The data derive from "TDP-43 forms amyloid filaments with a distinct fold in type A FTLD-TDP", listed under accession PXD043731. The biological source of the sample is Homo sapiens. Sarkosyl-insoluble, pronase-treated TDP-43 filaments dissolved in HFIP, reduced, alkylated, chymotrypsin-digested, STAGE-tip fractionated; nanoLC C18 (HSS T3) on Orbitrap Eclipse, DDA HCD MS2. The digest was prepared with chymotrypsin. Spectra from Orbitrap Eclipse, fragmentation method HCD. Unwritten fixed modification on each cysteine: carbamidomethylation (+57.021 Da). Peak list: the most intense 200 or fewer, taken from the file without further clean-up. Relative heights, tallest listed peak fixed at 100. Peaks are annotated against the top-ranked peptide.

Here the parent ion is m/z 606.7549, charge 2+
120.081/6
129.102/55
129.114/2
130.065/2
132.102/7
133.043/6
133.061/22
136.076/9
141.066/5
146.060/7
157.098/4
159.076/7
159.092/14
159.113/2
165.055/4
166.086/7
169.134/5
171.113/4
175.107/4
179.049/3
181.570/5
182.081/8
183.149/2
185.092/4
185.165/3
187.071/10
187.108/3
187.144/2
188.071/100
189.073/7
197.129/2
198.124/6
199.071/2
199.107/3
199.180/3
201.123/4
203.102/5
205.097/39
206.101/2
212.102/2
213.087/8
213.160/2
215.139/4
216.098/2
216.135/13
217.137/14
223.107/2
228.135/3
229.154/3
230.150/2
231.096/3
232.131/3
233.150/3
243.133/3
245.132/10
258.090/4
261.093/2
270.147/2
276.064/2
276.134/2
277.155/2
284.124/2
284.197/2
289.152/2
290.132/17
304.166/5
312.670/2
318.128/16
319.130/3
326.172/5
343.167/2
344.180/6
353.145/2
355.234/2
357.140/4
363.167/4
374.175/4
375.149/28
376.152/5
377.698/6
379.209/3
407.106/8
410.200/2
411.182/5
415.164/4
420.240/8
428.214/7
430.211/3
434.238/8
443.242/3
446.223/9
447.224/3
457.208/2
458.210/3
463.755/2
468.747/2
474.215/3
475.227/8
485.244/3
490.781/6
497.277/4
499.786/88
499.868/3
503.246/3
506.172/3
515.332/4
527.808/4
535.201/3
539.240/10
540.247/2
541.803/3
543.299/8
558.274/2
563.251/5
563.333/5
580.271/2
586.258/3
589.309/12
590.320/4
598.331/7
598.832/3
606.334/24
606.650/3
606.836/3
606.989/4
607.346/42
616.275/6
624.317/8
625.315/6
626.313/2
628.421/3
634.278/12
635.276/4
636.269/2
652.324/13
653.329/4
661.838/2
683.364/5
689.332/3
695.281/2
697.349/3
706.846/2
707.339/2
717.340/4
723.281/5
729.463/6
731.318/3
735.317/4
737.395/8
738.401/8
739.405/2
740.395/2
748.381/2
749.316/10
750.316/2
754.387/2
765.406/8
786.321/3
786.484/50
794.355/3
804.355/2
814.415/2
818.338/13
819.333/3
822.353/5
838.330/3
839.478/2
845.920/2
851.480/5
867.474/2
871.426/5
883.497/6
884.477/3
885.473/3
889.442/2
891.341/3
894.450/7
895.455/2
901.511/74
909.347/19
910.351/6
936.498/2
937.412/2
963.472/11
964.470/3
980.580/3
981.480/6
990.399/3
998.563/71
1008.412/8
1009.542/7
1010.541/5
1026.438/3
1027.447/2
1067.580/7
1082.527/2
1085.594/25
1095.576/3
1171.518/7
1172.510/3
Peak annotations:
y1 +W 205.10
y2 +V 304.17
y8 1026.44
b2 +AD 187.07
b4 +ST 375.15
b5 +K 503.25
b6 +M 634.28
b7 +D 749.32
b8 +C 909.35
b9 +V 1008.41
b4-H2O 357.14
b6-H2O 616.28
b8-H2O 891.34
b9-H2O 990.40
a2 159.08
imm C(cam) 133.04
imm W 159.09
y1 M+1 206.10
b4 M+1 376.15
b6 M+1 635.28
b7 M+1 750.32
b8 M+1 910.35
y8 M+1 1027.45
Candidate sequences:
1) ADSTKMDCVW, 0.90
Mods: only the fixed ones | Error: +0.1 ppm | Share of listed intensity explained: 14% | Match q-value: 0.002 | Neutral mass: 1211.495 Da | Peptide ends: one end was not made by the enzyme | Order taken from the database: A1-D2, S3-T4